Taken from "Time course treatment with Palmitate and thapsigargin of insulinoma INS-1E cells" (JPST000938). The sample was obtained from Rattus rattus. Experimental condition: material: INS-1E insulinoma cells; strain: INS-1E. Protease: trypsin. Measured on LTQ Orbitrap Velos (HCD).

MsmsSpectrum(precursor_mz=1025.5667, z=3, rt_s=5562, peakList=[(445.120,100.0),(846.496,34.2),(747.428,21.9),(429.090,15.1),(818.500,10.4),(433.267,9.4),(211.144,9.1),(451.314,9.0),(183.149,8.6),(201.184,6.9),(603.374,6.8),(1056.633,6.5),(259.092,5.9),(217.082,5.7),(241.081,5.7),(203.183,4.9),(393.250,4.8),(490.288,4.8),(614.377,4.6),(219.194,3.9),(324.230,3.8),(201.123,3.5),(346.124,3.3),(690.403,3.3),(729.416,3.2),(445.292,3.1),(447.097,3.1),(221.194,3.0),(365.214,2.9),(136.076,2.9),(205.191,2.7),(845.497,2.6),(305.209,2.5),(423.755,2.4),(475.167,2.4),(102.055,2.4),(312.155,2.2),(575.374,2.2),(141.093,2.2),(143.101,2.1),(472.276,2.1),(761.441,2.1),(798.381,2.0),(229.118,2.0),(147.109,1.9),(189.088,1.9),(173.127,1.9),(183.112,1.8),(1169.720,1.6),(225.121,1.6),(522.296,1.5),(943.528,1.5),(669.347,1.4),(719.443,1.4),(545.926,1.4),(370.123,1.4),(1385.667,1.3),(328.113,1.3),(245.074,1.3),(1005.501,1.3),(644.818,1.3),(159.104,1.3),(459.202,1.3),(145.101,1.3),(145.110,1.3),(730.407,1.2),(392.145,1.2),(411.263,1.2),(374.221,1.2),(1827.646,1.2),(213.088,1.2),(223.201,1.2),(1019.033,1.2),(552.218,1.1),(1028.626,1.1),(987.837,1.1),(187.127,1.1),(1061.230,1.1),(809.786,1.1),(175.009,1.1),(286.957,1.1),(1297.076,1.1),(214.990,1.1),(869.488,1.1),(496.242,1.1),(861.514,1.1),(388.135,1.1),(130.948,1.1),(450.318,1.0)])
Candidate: [+304.2054]-QGLSGVPILSEEELSLLDEFYK[+304.2054] (very high, 99%)
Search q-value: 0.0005
Residues whose order the peaks leave open: S10-L17, D18-E19
Explained peaks: 846.496 is b6, 747.428 is b5, 818.500 is a6, 433.267 is b1, 451.314 is y1, 603.374 is b3, 1056.633 is b8, 490.288 is b2, 614.377 is y2, 324.230 is internal PIL, 346.124 is internal SEE, 690.403 is b4, 729.416 is b5-H2O, 136.076 is Imm-Y, 305.209 is cleaved tag, 475.167 is internal SEEE, 102.055 is Imm-E, 575.374 is a3, 472.276 is b2-H2O, 761.441 is y3, 1169.720 is b9, 943.528 is b7, 669.347 is internal PILSEE, 370.123 is internal EEE-H2O, 328.113 is internal SEE-H2O, 1005.501 is y5, 459.202 is internal LSEE, 730.407 is b5-NH3, 392.145 is internal DEF, 411.263 is internal PILS, 1028.626 is a8, 388.135 is internal EEE